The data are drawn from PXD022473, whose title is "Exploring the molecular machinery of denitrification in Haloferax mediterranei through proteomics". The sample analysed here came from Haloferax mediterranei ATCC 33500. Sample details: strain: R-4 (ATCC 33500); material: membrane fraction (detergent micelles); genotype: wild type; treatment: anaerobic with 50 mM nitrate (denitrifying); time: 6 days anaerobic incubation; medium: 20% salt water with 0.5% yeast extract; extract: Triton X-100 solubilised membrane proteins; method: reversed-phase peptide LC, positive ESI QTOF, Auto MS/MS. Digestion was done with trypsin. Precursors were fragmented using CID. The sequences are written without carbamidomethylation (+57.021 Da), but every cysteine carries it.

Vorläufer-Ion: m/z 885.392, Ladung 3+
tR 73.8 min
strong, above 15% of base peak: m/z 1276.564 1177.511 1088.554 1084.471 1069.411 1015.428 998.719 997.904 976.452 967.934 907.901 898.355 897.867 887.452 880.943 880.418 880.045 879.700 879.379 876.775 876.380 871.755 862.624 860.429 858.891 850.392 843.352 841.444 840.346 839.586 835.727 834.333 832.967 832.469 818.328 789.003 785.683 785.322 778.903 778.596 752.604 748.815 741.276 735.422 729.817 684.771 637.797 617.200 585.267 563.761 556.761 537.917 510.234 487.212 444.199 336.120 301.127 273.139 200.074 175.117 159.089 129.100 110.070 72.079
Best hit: NWWSEHDGSWTVGHDPESQLMR
How sure: 0.90
Modifications: none; Formula: C116H160N34O37S; Species: Haloferax mediterranei; Precursor neutral mass: 2653.154 Da
Assigned peaks:
ion	m/z
imm. V	72.079
imm. H	110.070
imm. W	159.089
y1	175.117
a2	273.139
b2	301.127
b3	487.212
y9^2+	556.761
y10^2+	585.267
b11-H2O^2+	684.771
b6	840.346
y15^2+	850.392
y7	860.429
precursor-H2O^3+	879.379
precursor-NH3^3+	879.700
b15^2+	897.867
y16^2+	907.901
y17-NH3^2+	967.934
y17^2+	976.452
y19^2+	1084.471
y20^2+	1177.511